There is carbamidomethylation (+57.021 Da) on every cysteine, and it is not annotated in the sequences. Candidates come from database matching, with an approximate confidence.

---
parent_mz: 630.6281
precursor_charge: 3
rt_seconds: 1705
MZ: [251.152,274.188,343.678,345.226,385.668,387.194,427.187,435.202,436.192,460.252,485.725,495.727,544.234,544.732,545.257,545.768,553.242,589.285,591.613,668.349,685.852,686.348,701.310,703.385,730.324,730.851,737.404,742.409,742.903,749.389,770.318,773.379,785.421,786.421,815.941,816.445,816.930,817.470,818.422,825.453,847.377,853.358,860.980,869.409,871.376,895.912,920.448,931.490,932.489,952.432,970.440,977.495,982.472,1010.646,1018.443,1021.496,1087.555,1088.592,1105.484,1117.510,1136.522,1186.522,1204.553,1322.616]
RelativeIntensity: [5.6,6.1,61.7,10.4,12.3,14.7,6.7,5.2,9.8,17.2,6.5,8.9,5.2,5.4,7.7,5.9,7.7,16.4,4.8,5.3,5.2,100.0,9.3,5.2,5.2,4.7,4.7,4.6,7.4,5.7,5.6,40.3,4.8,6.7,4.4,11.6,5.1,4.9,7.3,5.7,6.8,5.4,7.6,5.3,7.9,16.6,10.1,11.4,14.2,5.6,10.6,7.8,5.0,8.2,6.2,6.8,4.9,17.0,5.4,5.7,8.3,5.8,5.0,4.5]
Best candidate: VPFSHWDTFSPEDVAR
Chance of being right: 0.90
Mass error: -6.3 ppm
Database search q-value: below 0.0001
Observed mass: 1888.862 Da
Residues the ladder does not order: F3-W6, P11-E12, V14-R16
Marked peaks: 345.226: y3 | 460.252: y4 | 686.348: y6 | 343.678: y6^2 | 773.379: y7 | 387.194: y7^2 | 920.448: y8 | 1021.496: y9 | 1136.522: y10 | 847.377: y14^2 | 895.912: y15^2 | 435.202: b7^2 | 970.440: b8 | 485.725: b8^2 | 1117.510: b9 | 1204.553: b10 | 952.432: b8-H2O | 1186.522: b10-H2O

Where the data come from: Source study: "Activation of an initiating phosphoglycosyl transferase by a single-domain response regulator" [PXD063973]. The material is from Myxococcus xanthus DK 1622. Sample details: strain: DK1622 background; material: cells. The sample was digested using trypsin. Setup: Orbitrap Exploris 480, HCD.